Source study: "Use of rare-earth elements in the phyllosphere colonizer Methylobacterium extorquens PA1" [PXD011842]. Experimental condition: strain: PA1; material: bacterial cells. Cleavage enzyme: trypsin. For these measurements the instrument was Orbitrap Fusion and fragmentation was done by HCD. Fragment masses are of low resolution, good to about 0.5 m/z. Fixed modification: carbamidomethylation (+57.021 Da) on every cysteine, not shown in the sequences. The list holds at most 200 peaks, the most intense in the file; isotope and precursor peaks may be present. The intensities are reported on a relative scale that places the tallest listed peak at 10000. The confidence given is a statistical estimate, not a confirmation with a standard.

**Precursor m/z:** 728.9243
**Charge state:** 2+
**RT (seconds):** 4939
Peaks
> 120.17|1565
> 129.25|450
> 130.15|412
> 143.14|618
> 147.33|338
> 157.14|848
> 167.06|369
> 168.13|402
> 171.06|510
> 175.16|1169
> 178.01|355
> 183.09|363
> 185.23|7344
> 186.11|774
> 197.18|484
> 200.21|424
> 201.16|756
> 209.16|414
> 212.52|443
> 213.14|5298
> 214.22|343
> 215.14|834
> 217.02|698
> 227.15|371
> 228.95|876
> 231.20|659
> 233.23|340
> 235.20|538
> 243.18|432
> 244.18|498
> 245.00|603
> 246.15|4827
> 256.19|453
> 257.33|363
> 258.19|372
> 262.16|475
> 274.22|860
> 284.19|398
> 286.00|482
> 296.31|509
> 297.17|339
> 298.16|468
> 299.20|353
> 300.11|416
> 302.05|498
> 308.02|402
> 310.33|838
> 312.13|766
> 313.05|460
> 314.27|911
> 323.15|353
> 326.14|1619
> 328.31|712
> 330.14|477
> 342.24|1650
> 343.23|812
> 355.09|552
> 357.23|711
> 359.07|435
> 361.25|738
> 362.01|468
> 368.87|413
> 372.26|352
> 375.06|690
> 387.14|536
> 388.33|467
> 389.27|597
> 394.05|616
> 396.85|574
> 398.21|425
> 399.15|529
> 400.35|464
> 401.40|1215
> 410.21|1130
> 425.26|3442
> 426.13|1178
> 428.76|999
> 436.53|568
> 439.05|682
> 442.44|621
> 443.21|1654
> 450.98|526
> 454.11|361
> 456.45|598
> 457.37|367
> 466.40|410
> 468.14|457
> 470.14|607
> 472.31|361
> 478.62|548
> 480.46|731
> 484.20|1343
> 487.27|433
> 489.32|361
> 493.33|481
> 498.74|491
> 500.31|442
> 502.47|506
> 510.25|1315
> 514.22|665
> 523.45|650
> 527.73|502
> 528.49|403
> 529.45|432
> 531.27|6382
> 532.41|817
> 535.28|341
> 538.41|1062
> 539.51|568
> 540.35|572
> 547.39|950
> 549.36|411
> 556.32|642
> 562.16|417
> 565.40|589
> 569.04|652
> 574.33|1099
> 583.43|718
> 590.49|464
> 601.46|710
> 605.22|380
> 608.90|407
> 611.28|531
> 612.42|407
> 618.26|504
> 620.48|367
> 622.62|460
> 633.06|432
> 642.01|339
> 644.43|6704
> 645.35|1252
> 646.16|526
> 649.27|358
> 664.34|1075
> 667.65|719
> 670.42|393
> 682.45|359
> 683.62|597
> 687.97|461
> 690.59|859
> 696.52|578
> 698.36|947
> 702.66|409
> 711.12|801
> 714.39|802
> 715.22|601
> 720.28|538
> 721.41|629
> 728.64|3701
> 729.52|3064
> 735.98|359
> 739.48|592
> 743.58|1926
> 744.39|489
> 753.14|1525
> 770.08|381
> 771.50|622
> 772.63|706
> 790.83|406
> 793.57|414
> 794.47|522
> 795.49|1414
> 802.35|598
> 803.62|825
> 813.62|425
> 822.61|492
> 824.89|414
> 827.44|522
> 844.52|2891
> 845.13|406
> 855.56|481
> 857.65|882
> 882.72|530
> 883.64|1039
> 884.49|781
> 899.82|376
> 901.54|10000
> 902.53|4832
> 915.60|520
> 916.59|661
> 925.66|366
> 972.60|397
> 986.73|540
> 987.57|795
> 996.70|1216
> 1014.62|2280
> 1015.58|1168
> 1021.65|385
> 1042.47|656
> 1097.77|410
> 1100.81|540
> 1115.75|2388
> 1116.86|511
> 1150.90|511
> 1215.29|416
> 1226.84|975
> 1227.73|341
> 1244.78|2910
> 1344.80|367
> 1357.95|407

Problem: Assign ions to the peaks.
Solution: 175.16 [y1 +R], 246.15 [y2 +A], 361.25 [y3 +D], 531.27 [y5 +GL], 644.43 [y6 +L], 743.58 [y7 +V], 844.52 [y8 +T], 901.54 [y9 +G], 1014.62 [y10 +L], 1115.75 [y11 +T], 1244.78 [y12 +E], 213.14 [b2 +LV], 342.24 [b3 +E], 443.21 [b4 +T], 556.32 [b5 +L], 714.39 [b7 +GT], 157.14 [y1-18], 996.70 [y10-18], 425.26 [b4-18], 538.41 [b5-18], 795.49 [b8-18], 185.23 [a2], 314.27 [a3], 426.13 [b4-18 iso1], 532.41 [y5 iso1], 645.35 [y6 iso1], 744.39 [y7 iso1], 902.53 [y9 iso1], 1015.58 [y10 iso1], 1116.86 [y11 iso1]

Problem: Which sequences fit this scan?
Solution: LVETLGTVLGLDAR
Probability correct: 99%

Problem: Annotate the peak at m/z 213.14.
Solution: m/z 213.14: b2, the first 2 residues (LV), charge 1+.

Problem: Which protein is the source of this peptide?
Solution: Putative ATPase, MoxR-like protein (TK0001_4549, A0A2N9AUZ1), residues 72 to 85.

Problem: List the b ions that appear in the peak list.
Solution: b2, b3, b4, b5 and b7.